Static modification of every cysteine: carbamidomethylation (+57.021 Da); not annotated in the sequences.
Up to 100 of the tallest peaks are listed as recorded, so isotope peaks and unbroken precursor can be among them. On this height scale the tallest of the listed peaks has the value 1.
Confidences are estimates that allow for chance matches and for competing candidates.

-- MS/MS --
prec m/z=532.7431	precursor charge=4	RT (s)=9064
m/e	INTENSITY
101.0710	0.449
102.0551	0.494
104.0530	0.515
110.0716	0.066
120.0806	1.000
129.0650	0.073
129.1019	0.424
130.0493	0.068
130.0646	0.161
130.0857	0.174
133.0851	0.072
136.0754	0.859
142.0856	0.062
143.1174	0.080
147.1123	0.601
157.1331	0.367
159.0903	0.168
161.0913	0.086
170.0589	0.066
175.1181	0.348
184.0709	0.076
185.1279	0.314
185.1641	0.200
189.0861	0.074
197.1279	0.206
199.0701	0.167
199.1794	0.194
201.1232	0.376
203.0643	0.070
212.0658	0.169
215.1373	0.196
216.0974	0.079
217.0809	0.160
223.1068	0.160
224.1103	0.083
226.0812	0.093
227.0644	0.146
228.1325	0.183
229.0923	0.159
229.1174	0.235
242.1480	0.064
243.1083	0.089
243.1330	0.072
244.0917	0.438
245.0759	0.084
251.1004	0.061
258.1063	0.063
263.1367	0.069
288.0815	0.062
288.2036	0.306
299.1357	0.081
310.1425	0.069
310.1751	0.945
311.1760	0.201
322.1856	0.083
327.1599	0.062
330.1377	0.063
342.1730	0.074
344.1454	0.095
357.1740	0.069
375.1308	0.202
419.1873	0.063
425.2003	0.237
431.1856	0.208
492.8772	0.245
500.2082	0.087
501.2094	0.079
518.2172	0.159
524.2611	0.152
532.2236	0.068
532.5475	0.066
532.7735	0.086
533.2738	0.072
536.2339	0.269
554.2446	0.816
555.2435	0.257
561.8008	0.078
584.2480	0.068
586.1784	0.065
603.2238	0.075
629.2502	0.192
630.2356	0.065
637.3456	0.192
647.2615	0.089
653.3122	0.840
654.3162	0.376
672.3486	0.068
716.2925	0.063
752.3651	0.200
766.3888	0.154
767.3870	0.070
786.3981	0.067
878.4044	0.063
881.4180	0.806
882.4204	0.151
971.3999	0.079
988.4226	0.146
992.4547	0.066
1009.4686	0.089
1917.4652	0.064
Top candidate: TSQNSELNNMQDLVEDYK
Match confidence: 99%
Modifications: none | Chemical formula: C87H138N24O36S | Monoisotopic mass: 2126.9426 Da | Matched intensity: 66% | Bond coverage: 13 of 17 | Protein match: Keratin, type II cytoskeletal 2 epidermal (KRT2, P35908) | Species: Homo sapiens | Measured neutral mass: 2126.943 Da | Residues the ladder does not order: T1-S2, Q3-N4, L7-N9
Annotated peaks:
imm Q: 101.0710
imm E: 102.0551
imm M: 104.0530
y1-H2O: 129.1019
y1-NH3: 130.0857
imm Y: 136.0754
y1: 147.1123
a2: 161.0913
b2: 189.0861
internal-SE-H2O: 199.0701
internal-DL-CO: 201.1232
internal-EL-CO: 215.1373
internal-SQ: 216.0974
internal-SE: 217.0809
internal-ED-H2O: 227.0644
internal-LN: 228.1325
internal-NN: 229.0923
internal-DL: 229.1174
internal-QN: 243.1083
internal-EL: 243.1330
internal-QD: 244.0917
internal-ED: 245.0759
b3-H2O: 299.1357
y2: 310.1751
y2 13C: 311.1760
y5++: 327.1599
internal-SQN: 330.1377
internal-LNN: 342.1730
internal-VED: 344.1454
internal-ELN: 357.1740
internal-MQD: 375.1308
y3: 425.2003
b4: 431.1856
b5-H2O: 500.2082
b5: 518.2172
y4-H2O: 536.2339
y4: 554.2446
y4 13C: 555.2435
b6-H2O: 629.2502
b6-NH3: 630.2356
b6: 647.2615
y5: 653.3122
y5 13C: 654.3162
y6: 766.3888
y6 13C: 767.3870
y7: 881.4180
y7 13C: 882.4204
b9-NH3: 971.3999
b9: 988.4226
y8-NH3: 992.4547
y8: 1009.4686

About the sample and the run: Sample: Homo sapiens. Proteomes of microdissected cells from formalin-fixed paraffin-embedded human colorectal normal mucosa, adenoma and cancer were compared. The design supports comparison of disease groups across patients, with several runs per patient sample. Recorded for this sample: material: colorectal tissue, microdissected cells (FFPE); clinical group: cancer. Enzymatic digestion was performed using trypsin. Note that fragmentation was by HCD.